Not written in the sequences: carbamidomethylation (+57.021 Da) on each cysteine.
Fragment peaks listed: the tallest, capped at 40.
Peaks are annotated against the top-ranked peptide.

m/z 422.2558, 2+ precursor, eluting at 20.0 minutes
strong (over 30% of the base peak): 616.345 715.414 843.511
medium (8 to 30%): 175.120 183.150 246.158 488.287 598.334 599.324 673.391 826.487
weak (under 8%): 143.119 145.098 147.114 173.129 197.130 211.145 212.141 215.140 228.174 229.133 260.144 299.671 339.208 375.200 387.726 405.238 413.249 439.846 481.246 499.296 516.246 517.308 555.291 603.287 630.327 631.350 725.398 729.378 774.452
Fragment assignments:
m/z 175.120: y1
m/z 246.158: y2
m/z 375.200: y3
m/z 488.287: y4
m/z 616.345: y5
m/z 715.414: y6
m/z 228.174: b2
m/z 229.133: y2-NH3
m/z 598.334: y5-H2O
m/z 599.324: y5-NH3
m/z 299.671: y5-H2O 2+
m/z 211.145: b2-NH3
m/z 339.208: b3-NH3
m/z 413.249: precursor-H2O 2+
m/z 843.511: precursor
Putative peptide: KVQLEAR (99%)
Mods: none | Chemical formula: C36H66N12O11 | Intensity explained: 76% | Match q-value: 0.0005 | Protein: Collagen alpha-1(XVIII) chain (COL18A1, P39060) | Protein positions: 1485-1491 | Residues the ladder does not order: none

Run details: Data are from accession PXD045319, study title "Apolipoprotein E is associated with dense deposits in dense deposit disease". The analysed material came from Homo sapiens. Sample details: material: laser-microdissected glomeruli (FFPE kidney biopsy); clinical group: C3 glomerulonephritis. Cleaved with trypsin.